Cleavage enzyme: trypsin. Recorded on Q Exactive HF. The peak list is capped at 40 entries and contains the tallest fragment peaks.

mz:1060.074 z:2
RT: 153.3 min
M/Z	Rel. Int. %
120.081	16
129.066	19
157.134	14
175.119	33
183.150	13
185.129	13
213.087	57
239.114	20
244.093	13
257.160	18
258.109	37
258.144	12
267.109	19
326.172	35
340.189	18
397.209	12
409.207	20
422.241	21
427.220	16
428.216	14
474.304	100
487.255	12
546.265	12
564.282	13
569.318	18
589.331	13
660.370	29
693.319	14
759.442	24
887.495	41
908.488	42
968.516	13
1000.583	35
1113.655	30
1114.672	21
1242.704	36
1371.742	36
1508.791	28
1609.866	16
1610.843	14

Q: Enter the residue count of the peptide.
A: It has 19 residues.

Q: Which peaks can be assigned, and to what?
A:
y1	175.119
y4	474.304
y5	589.331
y6	660.370
y7	759.442
y8	887.495
y9	1000.583
y10	1113.655
y11	1242.704
y12	1371.742
y13	1508.791
y14	1609.866
b2	185.129
b4	397.209
y2-NH3	257.160
a2	157.134
internal PD	213.087
internal TH	239.114
internal HE	267.109
internal PDL	326.172
internal PDLT	427.220
internal PDLTH	564.282
internal PDLTHE	693.319

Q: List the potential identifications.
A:
1) IAPDLTHEELIQVADSLVR | 99%

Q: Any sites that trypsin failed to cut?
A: None present.